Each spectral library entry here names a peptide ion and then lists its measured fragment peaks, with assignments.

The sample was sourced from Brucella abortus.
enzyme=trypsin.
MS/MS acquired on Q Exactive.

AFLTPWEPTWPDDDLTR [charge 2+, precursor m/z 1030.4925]
<120.081, 6> immonium F
<136.076, 5>
<159.093, 5> immonium W
<191.118, 10> a2+
<215.140, 5> int LT
<219.113, 30> b2+
<256.146, 12> int PW-CO
<284.139, 22> int PW
<327.134, 6>
<332.199, 14> b3+
<410.388, 5>
<413.182, 26> int PWE
<433.242, 7> b4+
<504.280, 6> y4+
<619.306, 7> y5+
<814.375, 5> y13++
<831.386, 34> y7+
<978.029, 32>
<1215.567, 100> y10+
<1344.620, 17> y11+
<1530.692, 6> y12+
<1627.747, 52> y13+
<1629.733, 8>
Certainty: 99%

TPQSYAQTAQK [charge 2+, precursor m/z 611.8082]
<129.103, 10> y1-H2O+
<130.087, 6> y1-NH3+
<136.075, 22> immonium Y
<147.113, 15> y1+
<149.046, 6>
<167.056, 10>
<171.113, 12> a2+
<175.120, 4>
<198.124, 4>
<199.109, 7> b2+
<221.090, 11>
<222.086, 4>
<226.109, 14>
<239.096, 31>
<241.094, 6>
<251.104, 4>
<257.162, 4> y2-H2O+
<258.146, 5> y2-NH3+
<260.197, 15>
<272.172, 19>
<275.174, 4> y2+
<281.045, 4>
<282.146, 17>
<285.010, 24>
<287.007, 8>
<299.062, 28>
<313.152, 4> int PQS
<325.188, 12>
<331.236, 4>
<344.975, 3>
<346.113, 10>
<353.183, 51>
<355.071, 85>
<356.071, 100>
<357.069, 51>
<362.173, 3>
<373.083, 5>
<386.018, 3>
<400.231, 12>
<402.275, 5>
<414.202, 3> b4+
<415.071, 5>
<416.039, 11>
<417.036, 5>
<418.998, 4>
<420.073, 12>
<420.995, 5>
<447.257, 9> y4+
<496.291, 6>
<503.756, 5> y9-H2O++
<513.319, 4>
<552.777, 5> y10-NH3++
<558.292, 3> y5-NH3+
<559.264, 4>
<561.284, 14> y10++
<575.322, 4> y5+
<579.331, 4>
<646.355, 11> y6+
<809.417, 9> y7+
<839.442, 6>
<896.450, 38> y8+
<954.466, 7>
<1007.484, 10> y9-NH3+
<1024.512, 10> y9+
Certainty: 99%

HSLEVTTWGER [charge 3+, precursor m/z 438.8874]
<120.081, 4>
<129.102, 3>
<130.072, 13>
<132.081, 12>
<152.081, 3>
<158.094, 9> y1-NH3+
<159.090, 67> immonium W
<170.060, 13>
<173.129, 13> int SL-CO
<175.120, 49> y1+
<183.114, 3> int SL-H2O
<185.091, 5>
<187.105, 21>
<188.137, 13>
<197.105, 8> a2+
<201.123, 14> int SL
<209.104, 4>
<215.138, 7>
<223.108, 3>
<224.111, 3>
<225.099, 59> b2+
<260.140, 10> int TW-CO
<265.621, 16> y4-NH3++
<274.138, 2> y4++
<288.135, 4> int TW
<290.161, 16>
<304.162, 4> y2+
<320.172, 9> b3-H2O+
<325.166, 15>
<326.146, 10>
<330.166, 5> int SLE
<338.184, 19> b3+
<344.159, 13> y3-NH3+
<357.173, 18>
<361.184, 96> y3+
<366.689, 3>
<375.694, 3> b7-H2O++
<421.218, 3>
<426.880, 4>
<449.217, 16> b4-H2O+
<467.226, 97> b4+
<513.212, 5>
<520.291, 3>
<530.239, 11> y4-NH3+
<538.300, 14> a5+
<547.263, 100> y4+
<566.295, 30> b5+
<604.292, 3>
<630.296, 3> y5-H2O+
<631.319, 3>
<648.311, 56> y5+
<649.327, 43> b6-H2O+
<659.389, 3>
<660.392, 4>
<661.400, 8>
<713.337, 21>
<732.363, 8>
<749.360, 19> y6+
<855.438, 9>
Certainty: 99%

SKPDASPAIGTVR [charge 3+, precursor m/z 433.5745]
<129.103, 49>
<130.087, 10>
<141.103, 13>
<143.109, 12>
<147.113, 13>
<158.087, 13>
<159.077, 4> int AS
<169.103, 31>
<171.113, 11> int IG
<175.119, 55> y1+
<185.093, 10> int SP
<197.128, 3>
<208.954, 9>
<210.952, 5>
<211.489, 8>
<213.087, 20> int PD
<216.135, 11> b2+
<240.135, 8>
<256.131, 5> int ASP
<257.162, 11> y2-NH3+
<268.130, 3>
<272.128, 3>
<273.119, 3>
<274.188, 5> y2+
<284.124, 26> int PDA
<301.664, 3>
<313.667, 15>
<325.171, 6>
<342.172, 5> b7++
<343.207, 16>
<344.978, 3>
<346.976, 4>
<353.147, 11>
<357.221, 13> y7++
<363.023, 5>
<371.157, 28> int PDAS
<375.237, 17> y3+
<384.225, 8>
<414.248, 18> y4-H2O+
<415.182, 14>
<417.174, 4>
<499.253, 10> b5+
<527.297, 15>
<528.325, 3>
<529.273, 4>
<533.290, 9> y11-H2O++
<539.251, 16> int PDASPA
<545.342, 100> y5+
<551.247, 4>
<568.273, 36> b6-H2O+
<569.265, 18>
<586.285, 42> b6+
<594.364, 8>
<616.380, 53> y6+
<620.335, 4>
<626.331, 15>
<671.346, 4>
<691.375, 5>
<713.431, 33> y7+
<723.403, 14>
<736.368, 8> b8-H2O+
<754.372, 39> b8+
<794.441, 10>
<800.461, 4> y8+
Certainty: 98%

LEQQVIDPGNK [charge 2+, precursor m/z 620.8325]
<129.103, 5> y1-H2O+
<175.120, 13>
<211.395, 13>
<215.139, 15> a2+
<240.098, 11>
<243.135, 6> b2+
<257.126, 5> int QQ
<269.125, 4> int PGN
<339.167, 6>
<371.191, 3> b3+
<415.231, 100> y4+
<425.252, 4>
<530.256, 10> y5+
<545.211, 4>
<546.758, 4>
<563.223, 11>
<566.293, 6>
<568.771, 11>
<611.733, 11>
<643.340, 6> y6+
<742.411, 10> y7+
<870.462, 4> y8+
Certainty: 99%